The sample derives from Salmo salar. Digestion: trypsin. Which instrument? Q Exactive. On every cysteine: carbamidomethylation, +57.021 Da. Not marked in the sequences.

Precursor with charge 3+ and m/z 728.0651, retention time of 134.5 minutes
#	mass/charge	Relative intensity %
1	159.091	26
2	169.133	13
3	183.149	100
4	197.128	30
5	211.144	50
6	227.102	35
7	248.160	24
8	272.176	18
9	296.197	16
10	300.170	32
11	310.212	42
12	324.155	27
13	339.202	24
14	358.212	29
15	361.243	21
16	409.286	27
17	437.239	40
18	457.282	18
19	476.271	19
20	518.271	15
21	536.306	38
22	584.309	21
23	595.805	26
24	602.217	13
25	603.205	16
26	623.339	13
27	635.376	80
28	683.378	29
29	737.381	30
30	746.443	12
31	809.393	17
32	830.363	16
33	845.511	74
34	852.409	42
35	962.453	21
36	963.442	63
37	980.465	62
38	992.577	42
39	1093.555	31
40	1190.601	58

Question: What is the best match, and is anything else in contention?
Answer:
1. VPVLPEPLFPIQDNFDLTK (confidence 99%)

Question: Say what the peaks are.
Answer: 248.160: y2 | 361.243: y3 | 476.271: y4 | 623.339: y5 | 737.381: y6 | 852.409: y7 | 980.465: y8 | 1093.555: y9 | 1190.601: y10 | 595.805: y10^2 | 197.128: b2 | 296.197: b3 | 635.376: b6 | 845.511: b8 | 992.577: b9 | 962.453: y8-H2O | 963.442: y8-NH3 | 169.133: a2 | 183.149: internal-LP-CO | 211.144: internal-LP | 227.102: internal-PE | 310.212: internal-PVL | 324.155: internal-PEP | 339.202: internal-PIQ | 358.212: internal-PLF | 437.239: internal-LPEP | 536.306: internal-PVLPE | 584.309: internal-PEPLF

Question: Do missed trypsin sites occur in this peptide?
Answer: No, none.

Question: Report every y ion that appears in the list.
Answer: y2, y3, y4, y5, y6, y7, y8, y9 and y10.

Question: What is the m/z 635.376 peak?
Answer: It is b6 at m/z 635.376: the first 6 residues (VPVLPE), charge 1+.